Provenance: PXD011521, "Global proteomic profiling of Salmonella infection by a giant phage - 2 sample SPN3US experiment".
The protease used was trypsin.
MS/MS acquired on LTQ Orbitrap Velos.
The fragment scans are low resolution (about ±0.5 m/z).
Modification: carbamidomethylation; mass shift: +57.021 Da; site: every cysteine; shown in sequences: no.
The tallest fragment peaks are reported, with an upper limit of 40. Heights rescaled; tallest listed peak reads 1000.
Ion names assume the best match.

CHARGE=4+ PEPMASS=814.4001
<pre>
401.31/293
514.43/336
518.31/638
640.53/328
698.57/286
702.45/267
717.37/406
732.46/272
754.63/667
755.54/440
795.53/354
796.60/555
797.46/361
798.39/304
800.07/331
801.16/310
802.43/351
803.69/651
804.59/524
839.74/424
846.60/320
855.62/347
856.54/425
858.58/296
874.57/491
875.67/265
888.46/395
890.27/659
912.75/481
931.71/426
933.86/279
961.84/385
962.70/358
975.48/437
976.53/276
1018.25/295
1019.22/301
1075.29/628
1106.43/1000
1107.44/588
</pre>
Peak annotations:
401.31  y(3) +IIR
514.43  y(4) +L
702.45  y(6) +ST
888.46  y(8) +AD
839.74  y(15)^2
890.27  y(16)^2 +T
933.86  y(17)^2 +S
1075.29  y(20)^2 +PDA
975.48  b(9)
1106.43  b(10) +M
874.57  b(17)^2
976.53  b(9)+i
1107.44  b(10)+i
Peptide call: GINESDM(ox)VLMPDASTAVIDPFFADSTLIIR (prob. 0.70) or GINESDMVLM(ox)PDASTAVIDPFFADSTLIIR (prob. 0.15)
Localization is not certain.
Precursor neutral mass: 3253.571 Da